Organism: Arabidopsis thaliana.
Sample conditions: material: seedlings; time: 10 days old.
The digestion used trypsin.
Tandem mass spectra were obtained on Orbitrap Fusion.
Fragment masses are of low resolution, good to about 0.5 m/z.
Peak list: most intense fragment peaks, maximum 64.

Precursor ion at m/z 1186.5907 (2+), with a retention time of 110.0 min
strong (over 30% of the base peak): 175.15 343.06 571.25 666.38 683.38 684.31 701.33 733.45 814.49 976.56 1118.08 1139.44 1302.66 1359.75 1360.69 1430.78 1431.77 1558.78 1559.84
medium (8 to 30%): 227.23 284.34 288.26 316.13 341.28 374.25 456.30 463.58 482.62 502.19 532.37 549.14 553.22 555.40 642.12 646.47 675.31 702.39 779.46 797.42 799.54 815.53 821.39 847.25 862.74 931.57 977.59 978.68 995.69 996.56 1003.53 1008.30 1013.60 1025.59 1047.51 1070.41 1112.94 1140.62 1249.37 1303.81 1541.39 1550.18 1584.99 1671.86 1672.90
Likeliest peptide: SATVDNLIQAGYYGWSNLMLR (prob. 99%)
Modified residues: none
Elemental formula: C106H162N28O32S
Calculated mass: 2371.1631 Da
Precursor mass error: +1.6 ppm
Explained intensity: 61%
Bond coverage: 12 of 20
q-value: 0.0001
Measured neutral mass: 2371.167 Da
Fragment matches: 175.15 (y1+) | 288.26 (y2+) | 341.28 (b4-H2O+) | 456.30 (b5-H2O+) | 532.37 (y4+) | 571.25 (b6-NH3+) | 646.47 (y5+) | 683.38 (b7-H2O+) | 701.33 (b7+) | 702.39 (b7+ isotope) | 733.45 (y6+) | 797.42 (b8-NH3+) | 814.49 (b8+) | 815.53 (b8+ isotope) | 976.56 (y8+) | 977.59 (y8+ isotope) | 1013.60 (b10+) | 1139.44 (y9+) | 1140.62 (y9+ isotope) | 1302.66 (y10+) | 1303.81 (y10+ isotope) | 1359.75 (y11+) | 1360.69 (y11+ isotope) | 1430.78 (y12+) | 1431.77 (y12+ isotope) | 1558.78 (y13+) | 1559.84 (y13+ isotope) | 1671.86 (y14+) | 1672.90 (y14+ isotope)